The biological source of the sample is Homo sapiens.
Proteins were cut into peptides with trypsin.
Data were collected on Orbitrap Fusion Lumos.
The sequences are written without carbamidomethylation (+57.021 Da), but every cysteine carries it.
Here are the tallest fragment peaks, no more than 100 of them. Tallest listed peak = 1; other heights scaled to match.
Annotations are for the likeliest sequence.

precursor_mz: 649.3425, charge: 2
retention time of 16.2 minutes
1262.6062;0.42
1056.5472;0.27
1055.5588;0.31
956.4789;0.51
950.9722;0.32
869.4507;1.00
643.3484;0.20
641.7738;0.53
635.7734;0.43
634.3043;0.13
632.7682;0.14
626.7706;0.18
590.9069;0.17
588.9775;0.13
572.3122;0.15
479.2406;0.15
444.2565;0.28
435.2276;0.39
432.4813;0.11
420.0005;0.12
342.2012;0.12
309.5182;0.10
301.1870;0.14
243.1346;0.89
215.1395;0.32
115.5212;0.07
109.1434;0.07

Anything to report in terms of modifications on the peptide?
No, none.

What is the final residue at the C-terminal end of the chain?
Residue: arginine (R).

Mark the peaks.
444.2565 -> y4, 572.3122 -> y5 +Q, 643.3484 -> y6 +A, 869.4507 -> y8 +PE, 435.2276 -> y8^2, 956.4789 -> y9 +S, 1055.5588 -> y10 +V, 243.1346 -> b2 +LE, 342.2012 -> b3 +V, 215.1395 -> a2

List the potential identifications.
LEVSPEAQPTAR, 99%

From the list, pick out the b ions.
b2 and b3.